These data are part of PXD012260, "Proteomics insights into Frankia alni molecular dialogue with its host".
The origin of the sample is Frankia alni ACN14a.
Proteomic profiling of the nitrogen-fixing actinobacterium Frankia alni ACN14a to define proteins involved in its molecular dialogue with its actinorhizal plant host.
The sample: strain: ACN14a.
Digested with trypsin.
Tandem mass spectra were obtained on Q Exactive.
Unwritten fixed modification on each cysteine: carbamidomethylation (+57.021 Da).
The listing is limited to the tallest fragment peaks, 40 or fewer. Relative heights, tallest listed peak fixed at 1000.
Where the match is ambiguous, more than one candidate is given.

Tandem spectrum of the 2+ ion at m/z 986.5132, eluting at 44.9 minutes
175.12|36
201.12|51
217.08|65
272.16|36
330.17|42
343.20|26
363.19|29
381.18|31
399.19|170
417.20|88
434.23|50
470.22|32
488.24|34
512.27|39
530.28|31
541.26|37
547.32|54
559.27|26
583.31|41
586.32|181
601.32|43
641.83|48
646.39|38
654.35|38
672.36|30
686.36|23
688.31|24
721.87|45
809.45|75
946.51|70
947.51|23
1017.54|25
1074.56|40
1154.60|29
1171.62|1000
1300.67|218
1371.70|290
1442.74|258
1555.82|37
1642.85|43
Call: TDISLAAEPGAHYVLASTR [0.99]
Formula: C86H138N24O29
Monoisotopic mass: 1971.0062 Da
Species: Frankia alni
Order taken from the database: T1-D2, S17-T18
Ions assigned:
175.12|36 y1
201.12|51 int IS
217.08|65 b2
272.16|36 int SLA
330.17|42 b3
343.20|26 int SLAA
363.19|29 y3
381.18|31 unknown
399.19|170 b4-H2O
417.20|88 b4
434.23|50 y4
470.22|32 unknown
488.24|34 unknown
512.27|39 b5-H2O
530.28|31 b5
541.26|37 unknown
547.32|54 y5
559.27|26 unknown
583.31|41 b6-H2O
586.32|181 y11++
601.32|43 b6
641.83|48 y12-H2O++
646.39|38 y6
654.35|38 b7-H2O
672.36|30 b7
686.36|23 y13++
688.31|24 unknown
721.87|45 y14++
809.45|75 y7
946.51|70 y8
947.51|23 unknown
1017.54|25 y9
1074.56|40 y10
1154.60|29 y11-NH3
1171.62|1000 y11
1300.67|218 y12
1371.70|290 y13
1442.74|258 y14
1555.82|37 y15
1642.85|43 y16